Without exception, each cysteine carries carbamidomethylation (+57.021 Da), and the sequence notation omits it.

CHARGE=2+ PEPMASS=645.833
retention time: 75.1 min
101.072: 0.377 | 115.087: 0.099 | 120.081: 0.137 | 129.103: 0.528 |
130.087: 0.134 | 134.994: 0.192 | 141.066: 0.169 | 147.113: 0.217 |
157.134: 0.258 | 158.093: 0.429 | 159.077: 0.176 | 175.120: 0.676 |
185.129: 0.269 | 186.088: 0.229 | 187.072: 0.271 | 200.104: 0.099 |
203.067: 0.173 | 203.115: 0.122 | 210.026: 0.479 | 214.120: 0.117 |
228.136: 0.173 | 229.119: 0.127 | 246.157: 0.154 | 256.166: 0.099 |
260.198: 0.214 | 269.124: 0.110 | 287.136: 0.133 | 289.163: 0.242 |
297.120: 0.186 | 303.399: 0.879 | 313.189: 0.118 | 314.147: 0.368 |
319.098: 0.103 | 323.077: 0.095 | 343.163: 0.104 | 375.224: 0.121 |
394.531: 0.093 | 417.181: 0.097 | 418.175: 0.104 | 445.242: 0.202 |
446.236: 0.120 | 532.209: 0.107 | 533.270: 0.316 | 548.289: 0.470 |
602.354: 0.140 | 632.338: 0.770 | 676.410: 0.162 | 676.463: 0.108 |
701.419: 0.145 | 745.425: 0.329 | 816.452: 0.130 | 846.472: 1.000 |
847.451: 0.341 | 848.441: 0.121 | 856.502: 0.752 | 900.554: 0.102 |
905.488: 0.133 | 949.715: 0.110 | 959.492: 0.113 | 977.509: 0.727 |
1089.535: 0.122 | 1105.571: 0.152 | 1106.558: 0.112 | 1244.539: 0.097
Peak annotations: 175.12 [y1], 246.16 [y2], 446.24 [y4], 533.27 [y5], 632.34 [y6], 745.43 [y7], 846.47 [y8], 977.51 [y9], 1105.57 [y10], 186.09 [b2], 314.15 [b3], 959.49 [y9-H2O], 297.12 [b3-NH3], 158.09 [a2], 101.07 [immonium Q]
Call: NAQMTIVSAEAR [very strong]
Modifications: none
Chemical formula: C52H91N17O19S
Calculated mass: 1289.6398 Da
Share of listed intensity explained: 38%
Bonds covered: 9 of 11
Protein: Succinate dehydrogenase [ubiquinone] flavoprotein subunit, mitochondrial (SdhA, Q94523)
Species: Drosophila melanogaster
Cleavage: one end was not made by the enzyme

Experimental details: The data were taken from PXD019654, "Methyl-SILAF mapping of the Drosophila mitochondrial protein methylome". Species sampled: Drosophila melanogaster. For digestion, trypsin was used. Acquired with HCD fragmentation.